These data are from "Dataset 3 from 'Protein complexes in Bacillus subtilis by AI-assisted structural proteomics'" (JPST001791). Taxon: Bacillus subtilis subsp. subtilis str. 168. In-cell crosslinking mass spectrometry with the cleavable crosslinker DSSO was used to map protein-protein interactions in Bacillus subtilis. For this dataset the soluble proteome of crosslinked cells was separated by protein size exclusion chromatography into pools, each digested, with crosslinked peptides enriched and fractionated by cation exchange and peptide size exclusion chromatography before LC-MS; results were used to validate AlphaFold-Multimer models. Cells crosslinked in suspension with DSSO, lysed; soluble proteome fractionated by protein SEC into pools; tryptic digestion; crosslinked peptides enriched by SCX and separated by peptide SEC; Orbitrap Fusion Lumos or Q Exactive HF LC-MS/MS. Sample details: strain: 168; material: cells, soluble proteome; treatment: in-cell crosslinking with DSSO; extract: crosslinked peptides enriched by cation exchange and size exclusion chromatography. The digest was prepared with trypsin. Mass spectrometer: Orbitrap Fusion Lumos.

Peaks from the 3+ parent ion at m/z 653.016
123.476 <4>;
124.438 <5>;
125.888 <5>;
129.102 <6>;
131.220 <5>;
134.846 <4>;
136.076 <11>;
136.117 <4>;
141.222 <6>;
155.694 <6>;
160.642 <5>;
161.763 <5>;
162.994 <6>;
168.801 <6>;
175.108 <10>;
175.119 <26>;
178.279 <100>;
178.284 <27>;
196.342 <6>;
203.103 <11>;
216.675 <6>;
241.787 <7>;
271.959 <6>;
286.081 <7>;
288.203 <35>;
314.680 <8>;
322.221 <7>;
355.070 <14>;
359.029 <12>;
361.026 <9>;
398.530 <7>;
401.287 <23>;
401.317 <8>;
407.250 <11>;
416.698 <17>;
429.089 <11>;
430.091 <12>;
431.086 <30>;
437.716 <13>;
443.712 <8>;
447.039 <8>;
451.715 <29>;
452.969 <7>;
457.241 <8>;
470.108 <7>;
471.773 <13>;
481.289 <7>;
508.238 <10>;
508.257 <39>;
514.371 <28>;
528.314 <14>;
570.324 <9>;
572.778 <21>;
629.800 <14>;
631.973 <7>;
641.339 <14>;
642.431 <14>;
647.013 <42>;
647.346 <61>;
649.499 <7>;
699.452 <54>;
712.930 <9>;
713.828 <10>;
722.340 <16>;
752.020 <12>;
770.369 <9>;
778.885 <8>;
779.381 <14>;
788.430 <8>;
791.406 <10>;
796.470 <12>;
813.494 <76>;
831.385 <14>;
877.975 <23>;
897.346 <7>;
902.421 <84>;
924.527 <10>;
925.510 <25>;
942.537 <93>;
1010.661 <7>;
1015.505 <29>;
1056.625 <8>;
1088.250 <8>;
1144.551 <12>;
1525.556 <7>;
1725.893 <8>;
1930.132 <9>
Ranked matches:
  TTDQKGEAAIENGQLILR - 99%
Molecular formula: C82H141N25O30 | Calculated monoisotopic mass: 1956.0276 Da | Cleavages seen: 11 of 17 | From protein: Putative dipeptidase YtjP (ytjP, O34944)
Peak annotations:
- 175.11: a2+
- 175.12: y1+
- 203.10: b2+
- 288.20: y2+
- 401.29: y3+
- 407.25: y7++
- 451.72: b9++
- 471.77: y8++
- 508.26: b10++
- 514.37: y4+
- 528.31: y9++
- 572.78: b11++
- 629.80: b12++
- 642.43: y5+
- 647.01: prec-H2O+++
- 647.35: prec-NH3+++
- 699.45: y6+
- 713.83: b14-NH3++
- 722.34: b14++
- 770.37: b15-NH3++
- 778.89: b15++
- 779.38: b15++ isotope
- 796.47: y7-NH3+
- 813.49: y7+
- 831.39: b8+
- 877.98: y16++
- 902.42: b9+
- 924.53: y8-H2O+
- 925.51: y8-NH3+
- 942.54: y8+
- 1015.51: b10+
- 1144.55: b11+